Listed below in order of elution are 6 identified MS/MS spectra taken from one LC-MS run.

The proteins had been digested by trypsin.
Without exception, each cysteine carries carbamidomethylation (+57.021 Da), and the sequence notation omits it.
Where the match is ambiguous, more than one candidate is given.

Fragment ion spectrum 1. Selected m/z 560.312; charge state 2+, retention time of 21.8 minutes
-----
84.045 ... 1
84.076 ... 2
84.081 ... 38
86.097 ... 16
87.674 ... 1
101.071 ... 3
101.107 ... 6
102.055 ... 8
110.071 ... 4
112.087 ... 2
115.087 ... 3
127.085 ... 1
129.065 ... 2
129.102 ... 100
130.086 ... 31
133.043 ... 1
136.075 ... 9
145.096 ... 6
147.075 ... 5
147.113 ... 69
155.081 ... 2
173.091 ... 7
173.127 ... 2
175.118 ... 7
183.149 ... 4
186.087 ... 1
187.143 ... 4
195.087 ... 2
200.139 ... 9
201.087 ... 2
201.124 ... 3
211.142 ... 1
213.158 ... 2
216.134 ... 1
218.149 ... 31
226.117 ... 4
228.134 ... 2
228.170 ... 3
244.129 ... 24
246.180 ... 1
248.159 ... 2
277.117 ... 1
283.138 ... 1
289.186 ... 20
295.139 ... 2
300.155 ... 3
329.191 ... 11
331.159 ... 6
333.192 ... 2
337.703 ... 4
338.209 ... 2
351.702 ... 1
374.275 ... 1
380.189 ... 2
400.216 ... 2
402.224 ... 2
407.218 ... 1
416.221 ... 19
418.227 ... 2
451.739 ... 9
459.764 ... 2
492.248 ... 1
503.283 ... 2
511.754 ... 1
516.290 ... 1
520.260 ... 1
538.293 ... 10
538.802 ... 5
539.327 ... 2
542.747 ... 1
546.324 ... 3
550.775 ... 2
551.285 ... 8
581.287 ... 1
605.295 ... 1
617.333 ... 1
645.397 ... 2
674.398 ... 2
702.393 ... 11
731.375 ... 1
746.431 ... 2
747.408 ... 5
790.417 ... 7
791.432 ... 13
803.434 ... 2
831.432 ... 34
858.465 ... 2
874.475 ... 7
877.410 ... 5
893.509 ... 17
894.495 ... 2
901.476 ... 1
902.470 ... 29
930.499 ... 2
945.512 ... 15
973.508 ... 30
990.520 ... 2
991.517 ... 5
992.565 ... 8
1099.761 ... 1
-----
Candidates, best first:
- TARPLYEAAK (secure, 99%)
Modified residues: none
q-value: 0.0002
Matched peaks:
84.045: immonium E-H2O
84.081: immonium K-NH3
86.097: immonium L/I
101.107: immonium K
102.055: immonium E
112.087: immonium R-NH3
129.102: y1-H2O
130.086: y1-NH3
136.075: immonium Y
145.096: a2
147.113: y1
155.081: b2-H2O
173.091: b2
183.149: int(PL-CO)
200.139: y2-H2O
201.087: int(EA)
201.124: y2-NH3
211.142: int(PL)
218.149: y2
289.186: y3
329.191: b3
351.702: b6 2+
400.216: y4-H2O
407.218: b7-H2O 2+
416.221: b7 2+
418.227: y4
451.739: b8 2+
539.327: b5
581.287: y5
674.398: a6
702.393: b6
791.432: y7
803.434: a7
831.432: b7
874.475: a8
902.470: b8
930.499: y8-NH3
945.512: a9
973.508: b9

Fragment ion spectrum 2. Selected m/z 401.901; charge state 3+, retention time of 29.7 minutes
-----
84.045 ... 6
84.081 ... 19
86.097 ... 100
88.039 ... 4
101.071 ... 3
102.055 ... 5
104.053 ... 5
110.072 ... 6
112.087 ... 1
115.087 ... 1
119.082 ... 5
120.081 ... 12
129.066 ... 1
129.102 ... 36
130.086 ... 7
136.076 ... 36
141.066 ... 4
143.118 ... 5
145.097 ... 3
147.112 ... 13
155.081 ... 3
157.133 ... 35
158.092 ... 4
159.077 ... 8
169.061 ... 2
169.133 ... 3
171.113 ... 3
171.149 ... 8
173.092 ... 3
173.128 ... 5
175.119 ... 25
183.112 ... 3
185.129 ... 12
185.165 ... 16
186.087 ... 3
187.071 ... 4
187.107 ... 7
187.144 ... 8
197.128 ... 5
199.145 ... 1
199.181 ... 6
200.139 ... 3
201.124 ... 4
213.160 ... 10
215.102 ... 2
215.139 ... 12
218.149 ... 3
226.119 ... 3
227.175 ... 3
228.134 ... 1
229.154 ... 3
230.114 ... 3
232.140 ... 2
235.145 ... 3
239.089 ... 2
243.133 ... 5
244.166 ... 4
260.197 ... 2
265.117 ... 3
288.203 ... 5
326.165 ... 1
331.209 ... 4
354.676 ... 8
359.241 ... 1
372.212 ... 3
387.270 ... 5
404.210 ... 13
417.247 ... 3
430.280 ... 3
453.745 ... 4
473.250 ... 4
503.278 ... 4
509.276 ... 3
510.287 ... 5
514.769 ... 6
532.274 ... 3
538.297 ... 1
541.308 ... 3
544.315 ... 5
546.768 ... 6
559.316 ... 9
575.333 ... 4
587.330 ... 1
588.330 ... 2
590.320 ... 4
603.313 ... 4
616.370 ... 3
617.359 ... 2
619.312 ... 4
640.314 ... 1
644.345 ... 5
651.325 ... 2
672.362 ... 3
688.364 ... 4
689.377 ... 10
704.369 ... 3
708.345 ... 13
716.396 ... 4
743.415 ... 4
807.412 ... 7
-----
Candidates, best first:
- AIIVVGGGSM(+15.99)KR (secure, 99%)
Modified residues: oxidation on M10
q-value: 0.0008
Matched peaks:
84.081: immonium K-NH3
86.097: immonium L/I
104.053: immonium M
112.087: immonium R-NH3
157.133: a2
158.092: y1-NH3
175.119: y1
185.129: b2
326.165: y6 2+
354.676: y7 2+
372.212: y8-CH4SO 2+
404.210: y8 2+
453.745: y9 2+
510.287: y10 2+
587.330: y6-CH4SO
644.345: y7-CH4SO
651.325: y6
708.345: y7
743.415: y8-CH4SO
807.412: y8

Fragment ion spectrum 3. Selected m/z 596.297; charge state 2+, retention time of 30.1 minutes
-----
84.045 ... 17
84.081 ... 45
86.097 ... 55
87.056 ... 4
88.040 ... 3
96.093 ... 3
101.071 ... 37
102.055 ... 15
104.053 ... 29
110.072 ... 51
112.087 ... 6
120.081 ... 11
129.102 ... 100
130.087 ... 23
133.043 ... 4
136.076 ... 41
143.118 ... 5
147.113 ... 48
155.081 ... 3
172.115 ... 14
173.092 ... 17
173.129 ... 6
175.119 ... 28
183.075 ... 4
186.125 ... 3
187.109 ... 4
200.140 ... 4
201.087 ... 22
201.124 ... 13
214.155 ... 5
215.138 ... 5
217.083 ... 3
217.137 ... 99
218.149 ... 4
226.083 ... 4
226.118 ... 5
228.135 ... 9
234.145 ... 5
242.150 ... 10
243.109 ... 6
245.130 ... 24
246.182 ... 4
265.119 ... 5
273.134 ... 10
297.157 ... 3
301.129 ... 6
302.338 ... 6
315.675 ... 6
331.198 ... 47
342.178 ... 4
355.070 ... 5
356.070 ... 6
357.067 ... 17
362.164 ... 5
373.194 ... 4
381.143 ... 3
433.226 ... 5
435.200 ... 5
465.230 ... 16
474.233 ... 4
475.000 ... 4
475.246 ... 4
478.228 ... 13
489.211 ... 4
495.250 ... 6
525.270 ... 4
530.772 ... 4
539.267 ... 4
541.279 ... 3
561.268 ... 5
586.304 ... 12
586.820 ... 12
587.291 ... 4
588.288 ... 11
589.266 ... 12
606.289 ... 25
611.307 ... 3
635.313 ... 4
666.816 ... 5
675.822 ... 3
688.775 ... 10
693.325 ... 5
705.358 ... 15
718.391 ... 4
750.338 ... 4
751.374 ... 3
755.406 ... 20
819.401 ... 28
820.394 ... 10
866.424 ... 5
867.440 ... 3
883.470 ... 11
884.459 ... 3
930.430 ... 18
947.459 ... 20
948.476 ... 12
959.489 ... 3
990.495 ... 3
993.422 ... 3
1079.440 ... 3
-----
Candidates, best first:
- MLQNVQM(+15.99)PSK (secure, 99%)
Modified residues: oxidation on M7
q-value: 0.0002
Matched peaks:
84.045: immonium Q-NH3
84.081: immonium K-NH3
86.097: immonium L/I
87.056: immonium N
101.071: immonium Q
104.053: immonium M
129.102: y1-H2O
130.087: y1-NH3
147.113: y1
200.140: int(VQ-CO)
214.155: int(LQ-CO)
217.137: a2
228.135: int(VQ)
234.145: y2
242.150: int(LQ)
243.109: int(QN)
245.130: b2
331.198: y3
342.178: int(QNV)
373.194: b3
465.230: y8-H2O 2+
474.233: y8 2+
478.228: y4
489.211: int(NVQM(+15.99))
530.772: y9 2+
586.304: b5
587.291: prec-H2O 2+
588.288: y5-H2O
589.266: y5-NH3
606.289: y5
705.358: y6
755.406: y7-CH4SO
819.401: y7
930.430: y8-NH3
947.459: y8

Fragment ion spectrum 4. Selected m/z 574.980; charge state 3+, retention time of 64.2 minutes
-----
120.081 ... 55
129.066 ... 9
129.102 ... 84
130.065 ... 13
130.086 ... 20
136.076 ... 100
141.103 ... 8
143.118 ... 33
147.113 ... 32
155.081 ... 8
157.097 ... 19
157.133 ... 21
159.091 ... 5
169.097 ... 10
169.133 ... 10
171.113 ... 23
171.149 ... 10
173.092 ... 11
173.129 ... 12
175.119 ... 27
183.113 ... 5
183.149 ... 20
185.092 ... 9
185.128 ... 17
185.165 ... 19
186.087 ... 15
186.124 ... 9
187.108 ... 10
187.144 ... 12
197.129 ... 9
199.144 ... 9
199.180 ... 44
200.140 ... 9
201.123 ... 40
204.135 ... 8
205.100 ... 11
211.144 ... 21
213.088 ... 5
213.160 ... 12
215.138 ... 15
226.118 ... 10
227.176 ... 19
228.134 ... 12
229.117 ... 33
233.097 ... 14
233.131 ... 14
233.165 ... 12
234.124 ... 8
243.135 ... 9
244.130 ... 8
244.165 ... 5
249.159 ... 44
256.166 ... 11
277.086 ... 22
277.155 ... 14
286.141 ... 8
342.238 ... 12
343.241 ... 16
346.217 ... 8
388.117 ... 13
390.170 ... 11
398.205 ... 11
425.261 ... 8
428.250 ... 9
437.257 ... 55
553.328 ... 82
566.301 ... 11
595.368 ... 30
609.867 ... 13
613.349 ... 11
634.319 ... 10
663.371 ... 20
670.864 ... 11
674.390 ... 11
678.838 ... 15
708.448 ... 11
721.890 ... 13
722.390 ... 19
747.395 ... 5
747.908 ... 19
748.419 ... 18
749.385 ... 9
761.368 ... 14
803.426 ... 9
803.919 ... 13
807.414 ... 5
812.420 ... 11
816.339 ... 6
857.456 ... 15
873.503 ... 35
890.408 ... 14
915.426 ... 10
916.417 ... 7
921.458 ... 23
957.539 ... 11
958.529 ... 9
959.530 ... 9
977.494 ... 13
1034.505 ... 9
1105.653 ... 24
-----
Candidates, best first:
- VEM(+15.99)ELPGDKIGLHLR (secure, 99%)
Modified residues: oxidation on M3
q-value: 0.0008
Matched peaks:
175.119: y1
201.123: a2
229.117: b2
346.217: y6-NH3 2+
425.261: y3
553.328: y10 2+
595.368: y5
609.867: y11 2+
674.390: y12 2+
708.448: y6
747.908: y13 2+
803.426: y14-H2O 2+
803.919: y14-NH3 2+
812.420: y14 2+
1105.653: y10

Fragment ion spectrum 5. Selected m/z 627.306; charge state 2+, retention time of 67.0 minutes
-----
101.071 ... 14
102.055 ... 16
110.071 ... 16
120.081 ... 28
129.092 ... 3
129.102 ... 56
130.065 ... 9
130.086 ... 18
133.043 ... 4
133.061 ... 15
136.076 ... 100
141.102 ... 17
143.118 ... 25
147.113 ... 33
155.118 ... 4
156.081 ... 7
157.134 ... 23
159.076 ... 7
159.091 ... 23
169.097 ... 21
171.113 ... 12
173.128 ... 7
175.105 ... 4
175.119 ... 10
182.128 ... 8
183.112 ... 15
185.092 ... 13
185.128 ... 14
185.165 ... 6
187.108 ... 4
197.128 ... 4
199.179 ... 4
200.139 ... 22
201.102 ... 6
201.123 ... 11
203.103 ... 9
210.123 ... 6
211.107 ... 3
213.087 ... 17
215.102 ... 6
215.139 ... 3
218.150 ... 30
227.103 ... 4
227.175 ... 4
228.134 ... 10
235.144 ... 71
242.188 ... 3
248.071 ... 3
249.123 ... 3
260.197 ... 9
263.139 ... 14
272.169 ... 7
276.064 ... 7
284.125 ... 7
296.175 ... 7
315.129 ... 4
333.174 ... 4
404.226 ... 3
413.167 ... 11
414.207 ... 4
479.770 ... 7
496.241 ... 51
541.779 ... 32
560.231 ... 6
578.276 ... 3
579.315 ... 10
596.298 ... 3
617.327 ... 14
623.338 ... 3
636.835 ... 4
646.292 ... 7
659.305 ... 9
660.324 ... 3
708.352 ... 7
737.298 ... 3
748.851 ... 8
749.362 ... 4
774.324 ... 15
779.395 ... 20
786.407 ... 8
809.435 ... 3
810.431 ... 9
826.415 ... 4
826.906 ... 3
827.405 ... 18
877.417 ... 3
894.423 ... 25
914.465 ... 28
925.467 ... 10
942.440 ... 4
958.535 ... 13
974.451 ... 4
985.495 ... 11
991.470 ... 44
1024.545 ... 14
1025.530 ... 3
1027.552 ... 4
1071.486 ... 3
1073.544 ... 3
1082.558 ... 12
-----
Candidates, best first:
- VYPDAEFVDAK (secure, 99%)
Modified residues: none
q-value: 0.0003
Matched peaks:
102.055: immonium E
120.081: immonium F
129.102: y1-H2O
130.086: y1-NH3
136.076: immonium Y
147.113: y1
200.139: y2-H2O
201.123: y2-NH3
218.150: y2
235.144: a2
263.139: b2
284.125: int(PDA)
333.174: y3
413.167: int(PDAE)
496.241: y9 2+
560.231: int(PDAEF)
579.315: y5
659.305: int(PDAEFV)
708.352: y6
779.395: y7
894.423: y8
974.451: y9-NH3
991.470: y9

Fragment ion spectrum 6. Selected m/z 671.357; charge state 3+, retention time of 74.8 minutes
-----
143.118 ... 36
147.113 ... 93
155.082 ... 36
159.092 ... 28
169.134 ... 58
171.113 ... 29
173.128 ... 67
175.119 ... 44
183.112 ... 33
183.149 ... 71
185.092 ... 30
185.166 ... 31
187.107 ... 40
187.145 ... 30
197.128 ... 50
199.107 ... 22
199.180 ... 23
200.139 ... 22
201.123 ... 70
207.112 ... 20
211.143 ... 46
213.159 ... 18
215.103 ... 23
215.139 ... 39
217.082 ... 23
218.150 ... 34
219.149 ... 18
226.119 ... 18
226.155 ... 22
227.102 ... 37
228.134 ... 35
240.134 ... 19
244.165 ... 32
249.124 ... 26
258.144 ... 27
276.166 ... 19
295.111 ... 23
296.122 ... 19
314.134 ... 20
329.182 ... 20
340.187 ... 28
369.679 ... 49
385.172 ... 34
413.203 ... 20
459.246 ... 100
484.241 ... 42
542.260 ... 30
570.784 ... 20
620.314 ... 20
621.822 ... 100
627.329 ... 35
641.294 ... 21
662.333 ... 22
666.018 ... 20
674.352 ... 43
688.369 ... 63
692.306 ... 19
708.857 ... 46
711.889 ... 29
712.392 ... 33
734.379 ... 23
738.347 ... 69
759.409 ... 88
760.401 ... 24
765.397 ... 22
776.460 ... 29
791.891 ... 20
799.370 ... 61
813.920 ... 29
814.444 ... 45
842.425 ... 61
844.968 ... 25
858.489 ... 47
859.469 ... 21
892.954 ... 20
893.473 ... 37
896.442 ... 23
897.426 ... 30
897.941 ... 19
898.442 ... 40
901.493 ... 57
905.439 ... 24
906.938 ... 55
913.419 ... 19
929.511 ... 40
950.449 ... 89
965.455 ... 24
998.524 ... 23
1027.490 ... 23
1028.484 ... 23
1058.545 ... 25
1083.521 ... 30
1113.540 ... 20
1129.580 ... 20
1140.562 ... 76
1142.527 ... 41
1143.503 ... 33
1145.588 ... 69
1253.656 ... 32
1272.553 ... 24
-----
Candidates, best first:
- AGVTGPLYLGSDTHALSGPAK (secure, 99%)
Modified residues: none
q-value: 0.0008
Matched peaks:
147.113: y1
200.139: a3
201.123: y2-NH3
218.150: y2
226.119: int(GPA)
228.134: b3
240.134: int(GVT-H2O)
258.144: int(GVT)
329.182: b4
570.784: y12 2+
627.329: y13 2+
708.857: y14 2+
759.409: b8
765.397: y15 2+
813.920: y16 2+
842.425: y17 2+
892.954: y18 2+
897.941: b19 2+
898.442: b19 2+ isotope
929.511: b10
998.524: b11-H2O
1113.540: b12-H2O
1140.562: y12
1253.656: y13